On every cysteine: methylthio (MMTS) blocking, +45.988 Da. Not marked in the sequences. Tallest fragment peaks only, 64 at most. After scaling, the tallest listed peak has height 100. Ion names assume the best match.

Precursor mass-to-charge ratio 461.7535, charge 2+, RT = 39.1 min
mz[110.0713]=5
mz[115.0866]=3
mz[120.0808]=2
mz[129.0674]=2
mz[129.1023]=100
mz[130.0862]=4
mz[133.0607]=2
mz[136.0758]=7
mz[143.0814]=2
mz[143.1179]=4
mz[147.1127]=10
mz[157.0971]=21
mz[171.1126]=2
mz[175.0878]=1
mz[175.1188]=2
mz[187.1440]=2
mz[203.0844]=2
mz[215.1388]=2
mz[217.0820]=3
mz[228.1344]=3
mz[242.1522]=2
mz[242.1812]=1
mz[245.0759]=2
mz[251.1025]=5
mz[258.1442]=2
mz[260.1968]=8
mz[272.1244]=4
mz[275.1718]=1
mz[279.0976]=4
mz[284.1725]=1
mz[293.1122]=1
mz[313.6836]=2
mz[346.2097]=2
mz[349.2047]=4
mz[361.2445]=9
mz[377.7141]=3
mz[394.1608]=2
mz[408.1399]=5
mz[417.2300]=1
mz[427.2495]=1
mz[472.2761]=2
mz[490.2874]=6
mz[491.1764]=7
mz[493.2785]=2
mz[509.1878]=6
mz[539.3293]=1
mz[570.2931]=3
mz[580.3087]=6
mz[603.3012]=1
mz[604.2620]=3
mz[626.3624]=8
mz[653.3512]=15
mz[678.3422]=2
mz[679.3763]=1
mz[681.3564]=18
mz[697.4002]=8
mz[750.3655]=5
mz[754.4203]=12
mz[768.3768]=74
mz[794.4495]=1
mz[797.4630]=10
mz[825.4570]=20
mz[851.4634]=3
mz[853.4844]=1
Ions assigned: 147.11 is y1, 275.17 is y2, 346.21 is y3, 493.28 is y4, 580.31 is y5, 681.36 is y6, 794.45 is y7, 851.46 is y8, 129.07 is b2, 242.15 is b3, 129.10 is y1-H2O, 130.09 is y1-NH3, 258.14 is y2-NH3, 417.23 is y8-H2O²⁺, 120.08 is immonium F
Call: AGITSFAQK
Match confidence: 90%
Modifications: none
Cleavages seen: 8 of 8
Source protein: Transferrin receptor protein 2 (Tfr2, B2GUY2)
Location: 270-278
Measured neutral mass: 921.492 Da
Stretches of unproven order: none
Likely co-fragmented peptide: GVDYETLK/2 at m/z 462.74, with 157.10 is b2, 260.20 is y2, 272.12 is b3, 361.24 is y3, 490.29 is y4, 653.35 is y5, 768.38 is y6

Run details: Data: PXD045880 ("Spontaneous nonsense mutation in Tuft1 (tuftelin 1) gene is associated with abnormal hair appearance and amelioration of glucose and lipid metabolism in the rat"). Species of origin: Rattus norvegicus. The sample: strain: BXH6 recombinant inbred; material: liver; genotype: Tuft1 nonsense mutant. Digested with trypsin. Run on Orbitrap Exploris 480, fragmented with HCD.